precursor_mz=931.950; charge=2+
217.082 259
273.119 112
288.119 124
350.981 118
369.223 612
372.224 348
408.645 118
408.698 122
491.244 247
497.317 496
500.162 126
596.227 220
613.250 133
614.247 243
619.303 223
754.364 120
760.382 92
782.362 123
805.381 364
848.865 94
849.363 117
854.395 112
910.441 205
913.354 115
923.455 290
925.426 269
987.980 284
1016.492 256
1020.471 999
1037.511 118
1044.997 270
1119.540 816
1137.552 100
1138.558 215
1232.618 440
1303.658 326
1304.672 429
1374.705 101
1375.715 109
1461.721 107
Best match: SEANSAAIVSQWQQESK 99%
Modified residues: none; Explained intensity: 48%; Cleavages seen: 11 of 16; Protein's organism: Homo sapiens; Order not fixed by the main ion series: S1-E2, S10-Q11, Q14-K17
Matched peaks: 217.08 b2, 273.12 int ANS, 288.12 b3, 491.24 y4, 613.25 b7-H2O, 619.30 y5, 805.38 y6, 1020.47 y8, 1119.54 y9, 1232.62 y10, 1303.66 y11, 1304.67 y11 M+1, 1374.71 y12, 1375.72 y12 M+1, 1461.72 y13

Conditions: The sample was obtained from Homo sapiens. Frag. method: HCD.